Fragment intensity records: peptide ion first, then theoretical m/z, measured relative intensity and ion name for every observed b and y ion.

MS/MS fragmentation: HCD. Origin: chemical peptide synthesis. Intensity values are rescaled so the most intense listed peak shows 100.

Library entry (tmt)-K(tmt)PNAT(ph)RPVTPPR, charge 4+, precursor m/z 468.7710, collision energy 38
666.393, 100 <y6> / 294.218, 73 <b1^2> / 468.271, 67 <b8^3> / 369.224, 51 <y3> / 470.272, 51 <y4> / 175.119, 47 <y1> / 399.766, 26 <b3^2> / 435.284, 19 <b4^2> / 569.341, 14 <y5> / 411.751, 11 <y7^2>
333.700, 10 <y6^2> / 272.172, 9 <y2> / 587.428, 9 <b1> / 603.842, 6 <b6^2>

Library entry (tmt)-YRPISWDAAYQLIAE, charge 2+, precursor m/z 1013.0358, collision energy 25
847.449, 100 <b12^2> / 903.991, 83 <b13^2> / 790.907, 50 <b11^2> / 939.509, 40 <b14^2> / 219.098, 7 <y2> / 574.309, 7 <b7^2> / 726.877, 7 <b10^2> / 1147.610, 7 <b7>

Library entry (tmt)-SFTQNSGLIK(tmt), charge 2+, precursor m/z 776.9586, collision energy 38
376.276, 100 <y1> / 317.202, 60 <b1> / 489.360, 36 <y2> / 464.271, 33 <b2> / 565.318, 25 <b3> / 951.473, 21 <b7> / 659.465, 19 <y4> / 693.377, 19 <b4> / 1064.557, 18 <b8> / 746.497, 16 <y5>
807.420, 15 <b5> / 860.540, 13 <y6> / 602.444, 9 <y3> / 894.452, 9 <b6> / 1177.641, 9 <b9> / 1089.646, 8 <y8> / 988.599, 5 <y7> / 1236.715, 4 <y9>

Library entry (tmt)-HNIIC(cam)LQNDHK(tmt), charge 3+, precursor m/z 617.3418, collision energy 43
481.272, 100 <b2> / 594.356, 75 <b3> / 513.335, 73 <y2> / 376.276, 71 <y1> / 707.440, 43 <b4> / 367.229, 40 <b1> / 241.140, 39 <b2^2> / 297.682, 39 <b3^2> / 257.171, 20 <y2^2> / 742.405, 17 <y4>
867.471, 14 <b5> / 628.362, 10 <y3> / 434.239, 7 <b5^2> / 354.224, 6 <b4^2> / 870.463, 5 <y5> / 314.684, 4 <y3^2> / 980.555, 4 <b6> / 184.118, 3 <b1^2> / 371.706, 3 <y4^2> / 983.547, 3 <y6>
492.277, 2 <y6^2> / 1143.578, 2 <y7>

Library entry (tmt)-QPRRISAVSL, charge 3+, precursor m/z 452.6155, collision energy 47
132.102, 100 <y1> / 358.229, 88 <b1> / 484.304, 50 <b6^2> / 219.134, 48 <y2> / 384.246, 24 <b4^2> / 519.822, 17 <b7^2> / 306.195, 14 <b3^2> / 611.383, 12 <b3> / 440.788, 8 <b5^2> / 569.356, 8 <b8^2>
455.282, 7 <b2> / 499.809, 3 <y9^2> / 967.600, 2 <b6>

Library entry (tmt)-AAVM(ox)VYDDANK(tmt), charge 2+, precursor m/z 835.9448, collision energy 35
372.244, 100 <b2> / 471.313, 96 <b3> / 561.356, 93 <y3> / 301.207, 63 <b1> / 676.383, 58 <y4> / 954.473, 49 <y6> / 376.276, 45 <y1> / 1053.541, 37 <y7> / 490.319, 32 <y2> / 791.410, 28 <y5>
618.348, 21 <b4> / 1110.534, 18 <b8> / 717.417, 10 <b5> / 995.507, 10 <b7> / 1200.577, 9 <y8> / 1370.682, 6 <y10> / 1295.614, 5 <b10> / 880.480, 4 <b6> / 1299.645, 4 <y9>

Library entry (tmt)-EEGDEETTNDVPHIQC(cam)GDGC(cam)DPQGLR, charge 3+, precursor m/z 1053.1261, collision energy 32
570.336, 100 <y5> / 855.378, 45 <y15^2> / 1349.554, 30 <b10> / 841.871, 24 <b13^2> / 902.415, 19 <y8> / 1448.623, 19 <b11> / 1019.437, 14 <b7> / 904.912, 12 <y16^2> / 918.389, 12 <b6> / 1294.521, 12 <b21^2>
660.304, 11 <b4> / 898.413, 11 <b14^2> / 1362.552, 11 <y12> / 806.851, 10 <y14^2> / 175.119, 9 <y1> / 1074.463, 7 <y10> / 359.213, 6 <b1> / 789.346, 6 <b5> / 962.425, 6 <y17^2> / 1234.494, 6 <y11>
1475.637, 6 <y13> / 488.255, 3 <b2>

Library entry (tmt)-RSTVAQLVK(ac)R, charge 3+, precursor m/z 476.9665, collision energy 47
175.119, 100 <y1> / 436.761, 82 <b6^2> / 444.293, 44 <y3> / 345.224, 40 <y2> / 372.732, 26 <b5^2> / 287.679, 24 <b3^2> / 193.639, 22 <b1^2> / 872.515, 22 <b6> / 337.213, 19 <b4^2> / 744.457, 19 <b5>
756.473, 18 <y6> / 557.377, 15 <y4> / 493.303, 13 <b7^2> / 685.436, 13 <y5> / 673.419, 12 <b4> / 237.155, 10 <b2^2> / 574.351, 9 <b3> / 386.271, 8 <b1> / 222.650, 3 <y3^2> / 473.303, 3 <b2>
1043.621, 3 <y9>

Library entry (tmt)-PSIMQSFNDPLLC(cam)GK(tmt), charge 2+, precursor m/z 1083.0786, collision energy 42
414.255, 100 <b2> / 527.339, 65 <b3> / 916.549, 62 <y6> / 593.328, 55 <y3> / 433.297, 47 <y2> / 658.380, 44 <b4> / 786.438, 32 <b5> / 706.412, 26 <y4> / 376.276, 25 <y1> / 1249.608, 19 <b9>
873.470, 17 <b6> / 819.496, 6 <y5> / 1134.582, 6 <b8> / 1020.539, 4 <b7> / 327.223, 3 <b1> / 1031.576, 3 <y7> / 1145.619, 2 <y8> / 1379.719, 2 <y10>